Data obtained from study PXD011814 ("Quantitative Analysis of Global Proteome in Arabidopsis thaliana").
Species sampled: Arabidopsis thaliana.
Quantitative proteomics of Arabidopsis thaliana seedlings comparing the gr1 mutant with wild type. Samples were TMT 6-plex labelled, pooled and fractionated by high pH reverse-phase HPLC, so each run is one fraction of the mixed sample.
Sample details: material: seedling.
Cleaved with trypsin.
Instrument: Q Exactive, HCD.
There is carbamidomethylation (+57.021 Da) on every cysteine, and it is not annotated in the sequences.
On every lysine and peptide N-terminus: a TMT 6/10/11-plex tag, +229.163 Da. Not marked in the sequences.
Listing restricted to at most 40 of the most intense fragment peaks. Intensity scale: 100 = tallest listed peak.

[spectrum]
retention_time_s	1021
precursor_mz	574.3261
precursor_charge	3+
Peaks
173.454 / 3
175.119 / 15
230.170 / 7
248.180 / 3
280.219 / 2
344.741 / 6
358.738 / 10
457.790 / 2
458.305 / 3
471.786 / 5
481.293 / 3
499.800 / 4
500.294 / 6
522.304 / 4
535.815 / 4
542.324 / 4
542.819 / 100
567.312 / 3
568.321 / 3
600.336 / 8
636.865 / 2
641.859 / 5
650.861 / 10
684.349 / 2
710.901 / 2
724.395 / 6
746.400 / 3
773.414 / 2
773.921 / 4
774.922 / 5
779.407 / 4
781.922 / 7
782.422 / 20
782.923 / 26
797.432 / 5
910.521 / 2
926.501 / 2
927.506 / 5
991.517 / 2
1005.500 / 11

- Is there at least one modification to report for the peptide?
  No, nothing to report.

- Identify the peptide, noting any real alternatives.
  KEPEQETFVR - 99%

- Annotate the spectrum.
  175.119 (y1), 230.170 (cleaved tag), 358.738 (b2²⁺), 471.786 (b4²⁺), 522.304 (y4), 535.815 (b5²⁺), 568.321 (precursor-H2O³⁺), 600.336 (b6²⁺), 641.859 (b7-H2O²⁺), 650.861 (b7²⁺), 724.395 (b8²⁺), 779.407 (y6), 1005.500 (y8)

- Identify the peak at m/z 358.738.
  m/z: 358.738 | Ion: b2²⁺ | Description: the first 2 residues (KE), charge 2+

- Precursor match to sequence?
  With a calculated m/z of 574.3260, the error comes to +0.2 ppm.

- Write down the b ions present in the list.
  b2, b4, b5, b6, b7 and b8.

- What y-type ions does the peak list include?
  y1, y4, y6 and y8.